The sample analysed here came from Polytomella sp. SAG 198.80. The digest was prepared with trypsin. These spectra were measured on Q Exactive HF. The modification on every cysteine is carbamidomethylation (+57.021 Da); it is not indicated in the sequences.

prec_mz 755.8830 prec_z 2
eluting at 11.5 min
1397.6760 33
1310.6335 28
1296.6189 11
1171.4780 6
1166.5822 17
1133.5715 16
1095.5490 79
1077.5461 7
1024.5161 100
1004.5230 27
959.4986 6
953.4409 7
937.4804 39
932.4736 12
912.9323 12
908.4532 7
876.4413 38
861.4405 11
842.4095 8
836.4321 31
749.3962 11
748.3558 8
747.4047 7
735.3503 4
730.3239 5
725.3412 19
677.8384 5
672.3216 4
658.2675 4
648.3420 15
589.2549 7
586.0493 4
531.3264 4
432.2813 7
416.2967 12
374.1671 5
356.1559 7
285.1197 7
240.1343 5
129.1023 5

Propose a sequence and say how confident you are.
ISGSAASTSTSETLAK
Confidence in the match: 0.99

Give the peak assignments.
y1-H2O 129.1023
b3-H2O 240.1343
y4 432.2813
y7 749.3962
y8 836.4321
y9 937.4804
y10 1024.5161
y11-H2O 1077.5461
y11 1095.5490
y12 1166.5822
y14 1310.6335
y15 1397.6760

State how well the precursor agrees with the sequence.
Error -0.5 ppm vs. calculated m/z 755.8834.

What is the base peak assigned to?
m/z 1024.5161 is assigned as y10, that is, the last 10 residues (STSTSETLAK), charge 1+.

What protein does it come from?
PUM-HD domain-containing protein (PPAR00522_LOCUS17368, A0A7S0VAI8, Polytomella parva), residues 812 to 827.